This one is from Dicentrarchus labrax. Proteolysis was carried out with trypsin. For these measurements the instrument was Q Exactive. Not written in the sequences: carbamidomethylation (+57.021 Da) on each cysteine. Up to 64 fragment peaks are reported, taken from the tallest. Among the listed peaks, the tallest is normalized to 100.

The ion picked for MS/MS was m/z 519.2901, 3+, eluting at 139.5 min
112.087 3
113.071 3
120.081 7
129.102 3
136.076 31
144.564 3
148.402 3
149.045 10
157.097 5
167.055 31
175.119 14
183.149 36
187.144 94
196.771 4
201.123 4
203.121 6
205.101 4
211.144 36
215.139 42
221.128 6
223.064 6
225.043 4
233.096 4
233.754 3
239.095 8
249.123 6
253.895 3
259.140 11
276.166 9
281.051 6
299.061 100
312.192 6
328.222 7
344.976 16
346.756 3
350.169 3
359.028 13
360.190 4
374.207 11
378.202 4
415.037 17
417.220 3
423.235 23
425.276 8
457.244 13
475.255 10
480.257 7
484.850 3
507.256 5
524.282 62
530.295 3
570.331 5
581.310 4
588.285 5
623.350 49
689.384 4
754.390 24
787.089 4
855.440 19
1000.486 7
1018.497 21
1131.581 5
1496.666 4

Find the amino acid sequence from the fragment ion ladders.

Precursor (3+) at m/z 519.2901: neutral mass 1554.848 Da.

y-ion series, C-terminus onward, starting at 19.018 (water plus a proton):
y1 175.119: +156.101 = R
y2 276.166: +101.047 = T
y3 423.235: +147.069 = F
y4 524.282: +101.047 = T
y5 623.350: +99.068 = V
y6 754.390: +131.040 = M
y7 855.440: +101.050 = T
y8 1018.497: +163.057 = Y
y9 1131.581: +113.084 = L/I
Difference between MH+ and the last y ion: 424.27 = an unassigned stretch

From the N-terminus, the b series, with one proton (1.007) as its origin:
b2 215.139: +214.132 = a gap (could be L/I + T, in either order)
b3 328.222: +113.083 = L/I
b4 425.276: +97.054 = P

What the steps support is {214.132}LPLYTMVTFTR; they leave the rest open. I and L are not distinguished.

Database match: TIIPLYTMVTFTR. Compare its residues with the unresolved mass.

The gap of 214.132 is TI, calculated 214.132.
Total: 1554.848 Da calculated, 1554.848 Da from the precursor.

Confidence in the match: 99%
Fragment matches:
187.144 → a2
524.282 → y4
623.350 → y5
215.139 → b2
211.144 → int. IP
183.149 → int. IP-CO
136.076 → immonium Y
754.390 → y6
423.235 → y3
1018.497 → y8
855.440 → y7
175.119 → y1
259.140 → y2-NH3
374.207 → int. PLY
475.255 → int. PLYT
276.166 → y2
425.276 → b4
1000.486 → y8-H2O
328.222 → b3
120.081 → immonium F
249.123 → int. TF
221.128 → int. TF-CO
1131.581 → y9
507.256 → y4-NH3
233.096 → int. TM
360.190 → int. LYT-H2O
201.123 → int. VT
378.202 → int. LYT
205.101 → int. TM-CO
350.169 → int. TFT
112.087 → immonium R-NH3